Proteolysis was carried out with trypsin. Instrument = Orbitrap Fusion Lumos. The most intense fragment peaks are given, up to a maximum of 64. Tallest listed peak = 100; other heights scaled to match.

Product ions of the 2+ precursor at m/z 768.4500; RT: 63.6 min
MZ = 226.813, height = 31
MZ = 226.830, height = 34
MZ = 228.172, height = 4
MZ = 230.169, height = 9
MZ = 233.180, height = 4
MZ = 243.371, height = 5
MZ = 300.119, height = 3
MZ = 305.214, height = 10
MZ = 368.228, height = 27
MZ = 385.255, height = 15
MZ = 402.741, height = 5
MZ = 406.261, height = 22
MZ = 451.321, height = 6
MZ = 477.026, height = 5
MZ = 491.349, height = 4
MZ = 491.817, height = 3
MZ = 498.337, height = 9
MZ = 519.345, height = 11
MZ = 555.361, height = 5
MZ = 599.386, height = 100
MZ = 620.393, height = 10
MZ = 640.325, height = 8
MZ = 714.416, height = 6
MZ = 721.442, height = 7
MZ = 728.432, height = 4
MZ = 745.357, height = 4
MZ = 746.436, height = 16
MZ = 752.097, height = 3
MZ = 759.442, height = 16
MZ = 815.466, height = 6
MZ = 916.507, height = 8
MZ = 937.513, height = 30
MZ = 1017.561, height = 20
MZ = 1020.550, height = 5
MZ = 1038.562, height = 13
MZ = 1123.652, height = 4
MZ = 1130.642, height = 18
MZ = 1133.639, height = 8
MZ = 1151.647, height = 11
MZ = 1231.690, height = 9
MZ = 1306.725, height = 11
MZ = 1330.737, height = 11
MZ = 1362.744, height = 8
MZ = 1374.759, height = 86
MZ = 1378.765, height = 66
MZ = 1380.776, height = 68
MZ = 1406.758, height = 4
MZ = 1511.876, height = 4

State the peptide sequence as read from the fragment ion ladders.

A neutral mass of 1534.885 Da follows from the precursor at m/z 768.4500 with charge 2+.

Reading the y ions from the C-terminus, with water plus a proton (19.018) as the start:
y(n) 385.255: +366.237 = an unresolved gap
y(n) 498.337: +113.082 = L/I
y(n) 599.386: +101.049 = T
y(n) 714.416: +115.030 = D
y(n) 815.466: +101.050 = T
y(n) 916.507: +101.041 = T
y(n) 1017.561: +101.054 = T
y(n) 1130.642: +113.081 = L/I
Taking the last y ion from MH+ leaves 405.25 = T with the terminal +304.21

b-ion ladder, read starting at the N-terminus, from a single proton (1.007):
b1 406.261: +405.254 = T with the terminal +304.21
b2 519.345: +113.084 = L/I
b3 620.393: +101.048 = T
b4 721.442: +101.049 = T
b6 937.513: +216.071 = a gap, perhaps D + T, or E + S
b7 1038.562: +101.049 = T
b8 1151.647: +113.085 = L/I
The last b ion falls 366.24 short of MH+ minus water, which corresponds to an unresolved gap

Together the steps give (tmtpro)-TLTTTDTL<gap 366.237>, with each open stretch written as its mass. Each L may be isoleucine.

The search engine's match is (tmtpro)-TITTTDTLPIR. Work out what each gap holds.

366.237 = PIR (calculated 366.238)
Peptide mass: 1534.889 Da (calculated).

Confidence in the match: 99%
Peak identities: 305.214 is intact tag | 368.228 is y3-NH3 | 385.255 is y3 | 406.261 is b1 | 491.349 is a2 | 498.337 is y4 | 519.345 is b2 | 599.386 is y5 | 620.393 is b3 | 714.416 is y6 | 721.442 is b4 | 759.442 is p-H2O++ | 815.466 is y7 | 916.507 is y8 | 937.513 is b6 | 1017.561 is y9 | 1020.550 is b7-H2O | 1038.562 is b7 | 1123.652 is a8 | 1130.642 is y10 | 1133.639 is b8-H2O | 1151.647 is b8